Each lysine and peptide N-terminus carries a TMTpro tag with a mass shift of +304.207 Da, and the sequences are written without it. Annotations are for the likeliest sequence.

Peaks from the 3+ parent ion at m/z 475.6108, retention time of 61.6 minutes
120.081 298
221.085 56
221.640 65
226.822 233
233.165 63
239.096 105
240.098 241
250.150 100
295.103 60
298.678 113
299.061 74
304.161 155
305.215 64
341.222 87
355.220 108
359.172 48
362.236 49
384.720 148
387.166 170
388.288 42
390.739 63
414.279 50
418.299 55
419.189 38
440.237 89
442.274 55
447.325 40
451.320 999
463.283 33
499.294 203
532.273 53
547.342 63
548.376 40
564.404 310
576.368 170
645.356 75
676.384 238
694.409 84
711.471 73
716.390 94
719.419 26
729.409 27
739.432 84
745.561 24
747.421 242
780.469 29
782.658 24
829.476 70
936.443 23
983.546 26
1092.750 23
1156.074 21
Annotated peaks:
mz,ion
304.161,y2
419.189,y3
532.273,y4
645.356,y5
716.390,y6
829.476,y7
983.546,y9
442.274,b1
221.640,b1++
499.294,b2
250.150,b2++
298.678,b3++
355.220,b4++
780.469,b5
390.739,b5++
414.279,a1
305.215,tag ion
Assignment: HGPLALIDER
Chance of being right: 99%
PTMs: only the fixed ones
Molecular formula: C57[13C]7H106N16[15N]2O18
Intensity explained: 24%
Protein: Glutamine--fructose-6-phosphate aminotransferase [isomerizing] (glmS, Q6MHW0)
Organism: Bdellovibrio bacteriovorus
Neutral mass: 1423.811 Da
Order not shown by the fragments: E9-R10

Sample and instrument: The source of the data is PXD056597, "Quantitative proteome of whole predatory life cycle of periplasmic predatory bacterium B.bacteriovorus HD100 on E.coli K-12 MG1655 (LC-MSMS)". Source organism: Bdellovibrio bacteriovorus HD100. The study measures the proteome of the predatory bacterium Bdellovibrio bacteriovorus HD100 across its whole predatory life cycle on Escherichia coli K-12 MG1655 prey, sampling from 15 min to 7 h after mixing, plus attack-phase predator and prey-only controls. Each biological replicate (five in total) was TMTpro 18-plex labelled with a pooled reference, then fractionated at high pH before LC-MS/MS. Sample conditions: strain: HD100 and K-12 MG1655; material: cell pellet; genotype: wild type; medium: Ca/HEPES buffer. For digestion, trypsin was used. Spectrometer: Orbitrap Fusion Lumos.